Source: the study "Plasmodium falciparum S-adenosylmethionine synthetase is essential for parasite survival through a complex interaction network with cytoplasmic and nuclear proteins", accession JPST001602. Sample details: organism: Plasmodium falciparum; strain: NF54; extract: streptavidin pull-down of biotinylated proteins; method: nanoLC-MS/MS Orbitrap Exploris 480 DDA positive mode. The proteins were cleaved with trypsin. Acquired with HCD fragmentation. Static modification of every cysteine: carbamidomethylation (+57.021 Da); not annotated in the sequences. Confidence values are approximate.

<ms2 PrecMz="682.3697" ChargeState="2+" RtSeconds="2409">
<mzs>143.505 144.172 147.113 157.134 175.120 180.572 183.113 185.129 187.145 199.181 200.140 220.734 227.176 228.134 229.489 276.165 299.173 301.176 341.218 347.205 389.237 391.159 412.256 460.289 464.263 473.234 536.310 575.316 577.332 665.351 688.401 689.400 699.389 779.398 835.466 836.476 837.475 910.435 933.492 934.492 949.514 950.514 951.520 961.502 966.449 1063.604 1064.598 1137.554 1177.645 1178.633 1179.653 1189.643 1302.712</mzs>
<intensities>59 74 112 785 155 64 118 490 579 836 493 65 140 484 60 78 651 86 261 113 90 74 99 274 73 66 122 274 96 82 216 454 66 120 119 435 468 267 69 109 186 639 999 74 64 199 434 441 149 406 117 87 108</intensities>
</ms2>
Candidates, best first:
1. IINLMNEFLEK: 0.99
Chemical formula: C62H102N14O18S; Calculated monoisotopic mass: 1362.7217 Da; Explained intensity: 19%; Bonds covered: 8 of 10; Observed mass: 1362.725 Da; Order not shown by the fragments: L9-E10
Marked peaks: y(1) = 147.113 | a(2) = 199.181 | b(2) = 227.176 | b(3) = 341.218 | y(3) = 389.237 | y(4) = 536.310 | y(5) = 665.351 | b(6) = 699.389 | y(6) = 779.398 | y(7) = 910.435 | y(9) = 1137.554
Further peaks fit a co-eluting peptide: ALNLNFIDLATR (2+), giving y(1) = 175.120 | b(2) = 185.129 | y(2) = 276.165 | b(3) = 299.173 | y(3) = 347.205 | b(4) = 412.256 | y(4) = 460.289 | y(5) = 575.316 | y(6) = 688.401 | y(7) = 835.466 | y(8) = 949.514